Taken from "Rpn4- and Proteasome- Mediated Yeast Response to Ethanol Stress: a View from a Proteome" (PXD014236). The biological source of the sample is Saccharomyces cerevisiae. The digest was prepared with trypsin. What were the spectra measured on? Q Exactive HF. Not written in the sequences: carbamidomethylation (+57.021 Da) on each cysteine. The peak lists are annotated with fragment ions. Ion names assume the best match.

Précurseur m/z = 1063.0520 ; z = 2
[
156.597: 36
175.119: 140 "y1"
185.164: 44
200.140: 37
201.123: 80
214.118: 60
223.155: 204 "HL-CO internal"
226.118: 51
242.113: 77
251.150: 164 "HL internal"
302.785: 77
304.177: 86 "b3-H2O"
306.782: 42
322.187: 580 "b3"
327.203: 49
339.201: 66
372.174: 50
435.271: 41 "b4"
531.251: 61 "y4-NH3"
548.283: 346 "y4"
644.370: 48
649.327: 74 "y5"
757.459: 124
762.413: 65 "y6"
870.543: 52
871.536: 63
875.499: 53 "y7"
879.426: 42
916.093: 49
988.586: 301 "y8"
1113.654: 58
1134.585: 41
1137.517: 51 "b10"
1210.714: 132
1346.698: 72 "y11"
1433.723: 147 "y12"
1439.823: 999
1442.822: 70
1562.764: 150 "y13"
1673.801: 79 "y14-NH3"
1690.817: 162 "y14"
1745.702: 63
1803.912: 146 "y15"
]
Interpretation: LAHLQESNEDLLLTPFER (confidence 99%)
Precursor error: +2.0 ppm
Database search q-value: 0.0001
From protein: Large subunit GTPase 1 (LSG1, P53145)
Location: 166-183